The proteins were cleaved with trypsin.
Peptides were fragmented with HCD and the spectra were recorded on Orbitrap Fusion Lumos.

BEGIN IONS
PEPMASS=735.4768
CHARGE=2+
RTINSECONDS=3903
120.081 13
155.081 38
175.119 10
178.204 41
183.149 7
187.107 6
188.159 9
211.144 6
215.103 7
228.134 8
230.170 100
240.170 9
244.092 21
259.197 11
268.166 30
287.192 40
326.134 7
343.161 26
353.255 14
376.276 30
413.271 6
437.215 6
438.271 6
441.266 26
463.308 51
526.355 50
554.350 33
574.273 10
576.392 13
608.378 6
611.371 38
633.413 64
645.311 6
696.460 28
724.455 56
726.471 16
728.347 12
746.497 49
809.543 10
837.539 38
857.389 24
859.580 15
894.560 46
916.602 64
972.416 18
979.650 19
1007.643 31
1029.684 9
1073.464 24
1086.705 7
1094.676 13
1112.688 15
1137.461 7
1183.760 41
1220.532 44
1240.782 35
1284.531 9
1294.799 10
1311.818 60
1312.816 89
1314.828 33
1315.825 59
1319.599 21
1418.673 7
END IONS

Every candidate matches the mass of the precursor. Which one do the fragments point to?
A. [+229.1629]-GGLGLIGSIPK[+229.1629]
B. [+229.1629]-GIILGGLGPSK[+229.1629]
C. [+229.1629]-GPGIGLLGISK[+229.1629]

The answer is C, [+229.1629]-GPGIGLLGISK[+229.1629]. For the b and y ions, the match counts are 4 for A, 6 for B and 19 for C.

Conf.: 99%
Labelled peaks: 155.081 [internal PG] | 228.134 [internal GIG] | 230.170 [whole tag] | 259.197 [a1] | 268.166 [internal PGI] | 287.192 [b1] | 376.276 [y1] | 413.271 [a3] | 438.271 [internal PGIGL] | 441.266 [b3] | 463.308 [y2] | 526.355 [a4] | 554.350 [b4] | 576.392 [y3] | 611.371 [b5] | 633.413 [y4] | 696.460 [a6] | 724.455 [b6] | 726.471 [p-H2O 2+] | 746.497 [y5] | 809.543 [a7] | 837.539 [b7] | 859.580 [y6] | 894.560 [b8] | 916.602 [y7] | 979.650 [a9] | 1007.643 [b9] | 1029.684 [y8] | 1086.705 [y9] | 1094.676 [b10] | 1183.760 [y10]